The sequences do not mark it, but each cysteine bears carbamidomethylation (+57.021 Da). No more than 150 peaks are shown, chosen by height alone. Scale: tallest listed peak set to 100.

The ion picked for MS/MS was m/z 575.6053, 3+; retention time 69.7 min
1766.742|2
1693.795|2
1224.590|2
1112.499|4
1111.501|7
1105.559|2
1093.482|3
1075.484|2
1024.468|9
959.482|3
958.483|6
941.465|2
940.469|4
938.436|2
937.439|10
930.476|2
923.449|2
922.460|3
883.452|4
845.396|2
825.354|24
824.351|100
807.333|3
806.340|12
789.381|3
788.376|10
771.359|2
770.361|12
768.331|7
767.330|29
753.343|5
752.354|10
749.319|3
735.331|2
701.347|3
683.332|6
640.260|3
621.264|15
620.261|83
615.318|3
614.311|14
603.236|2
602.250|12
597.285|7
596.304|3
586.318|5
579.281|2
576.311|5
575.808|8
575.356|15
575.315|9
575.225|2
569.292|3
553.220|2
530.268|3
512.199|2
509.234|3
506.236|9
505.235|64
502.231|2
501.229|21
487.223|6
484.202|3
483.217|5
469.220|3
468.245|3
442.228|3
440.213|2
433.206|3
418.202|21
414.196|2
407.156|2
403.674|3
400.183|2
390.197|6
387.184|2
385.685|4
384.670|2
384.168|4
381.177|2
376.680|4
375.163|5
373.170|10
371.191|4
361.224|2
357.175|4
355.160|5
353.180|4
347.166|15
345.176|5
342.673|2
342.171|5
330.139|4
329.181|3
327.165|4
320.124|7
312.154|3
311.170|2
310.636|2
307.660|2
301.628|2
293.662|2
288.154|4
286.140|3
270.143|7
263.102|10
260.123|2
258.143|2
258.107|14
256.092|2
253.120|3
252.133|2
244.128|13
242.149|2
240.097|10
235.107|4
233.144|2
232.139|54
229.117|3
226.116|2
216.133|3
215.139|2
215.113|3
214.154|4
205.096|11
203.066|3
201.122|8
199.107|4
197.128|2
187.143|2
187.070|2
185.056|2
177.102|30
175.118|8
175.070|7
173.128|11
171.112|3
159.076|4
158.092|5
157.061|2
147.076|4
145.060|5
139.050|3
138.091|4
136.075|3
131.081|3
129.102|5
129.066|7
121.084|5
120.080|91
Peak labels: 175.118 y1 +R, 232.139 y2 +G, 347.166 y3 +D, 418.202 y4 +A, 505.235 y5 +S, 253.120 y5^2+, 620.261 y6 +D, 310.636 y6^2+, 767.330 y7 +F, 384.168 y7^2+, 824.351 y8 +G, 937.439 y9 +L, 469.220 y9^2+, 1024.468 y10 +S, 1111.501 y11 +S, 1224.590 y12 +I, 145.060 b2 +SG, 244.128 b3 +V, 373.170 b4 +E, 501.229 b5 +Q, 614.311 b6 +I, 701.347 b7 +S, 788.376 b8 +S, 958.483 b10 +LG, 1105.559 b11 +F, 158.092 y1-NH3, 215.113 y2-NH3, 330.139 y3-NH3, 487.223 y5-H2O, 602.250 y6-H2O, 603.236 y6-NH3, 301.628 y6-H2O^2+, 749.319 y7-H2O, 375.163 y7-H2O^2+, 806.340 y8-H2O, 403.674 y8-H2O^2+, 1093.482 y11-H2O, 226.116 b3-H2O, 355.160 b4-H2O, 483.217 b5-H2O, 484.202 b5-NH3, 596.304 b6-H2O, 597.285 b6-NH3, 683.332 b7-H2O, 770.361 b8-H2O, 883.452 b9-H2O, 940.469 b10-H2O, 216.133 a3, 345.176 a4, 586.318 a6, 131.081 int(SA-CO), 147.076 int(SS-CO), 157.061 int(SS-H2O), 159.076 int(SA), 171.112 int(LG), 173.128 int(IS-CO), 175.070 int(SS), 177.102 int(GF-CO), 185.056 int(DS-H2O), 187.070 int(AD), 201.122 int(IS), 203.066 int(DS), 205.096 int(GF), 214.154 int(QI-CO), 229.117 int(VE), 235.107 int(FD-CO), 240.097 int(EQ-H2O), 242.149 int(QI), 258.107 int(EQ), 258.143 int(SLG), 263.102 int(FD), 270.143 int(ISS-H2O), 286.140 int(GVE), 288.154 int(ISS), 311.170 int(QIS-H2O), 320.124 int(GFD), 329.181 int(QIS), 353.180 int(EQI-H2O), 357.175 int(VEQ), 371.191 int(EQI), 407.156 int(GFDS), 414.196 int(GVEQ), 433.206 int(LGFD), 120.080 imm F, 121.084 imm F iso1, 233.144 y2 iso1, 384.670 y7^2+ iso1, 502.231 b5 iso1, 506.236 y5 iso1, 615.318 b6 iso1, 621.264 y6 iso1, 768.331 y7 iso1, 771.359 b8-H2O iso1, 789.381 b8 iso1, 825.354 y8 iso1, 938.436 y9 iso1, 941.465 b10-H2O iso1, 959.482 b10 iso1, 1112.499 y11 iso1
Candidates:
- SGVEQISSLGFDSADGR, 0.99
Formula: C71H113N21O29; Precursor mass error: -4.2 ppm; Intensity explained: 85%; Bond coverage: 15 of 16; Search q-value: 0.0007; From protein: Rad50/SbcC-type AAA domain-containing protein (NVIE_009080, A0A060HHU9); Residues: 437-453; Organism: Nitrososphaera viennensis

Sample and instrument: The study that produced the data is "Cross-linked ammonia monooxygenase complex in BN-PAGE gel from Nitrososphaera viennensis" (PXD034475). The origin of the sample is Nitrososphaera viennensis EN76. Enzymatic digestion was performed using trypsin. Measured on Q Exactive HF (HCD).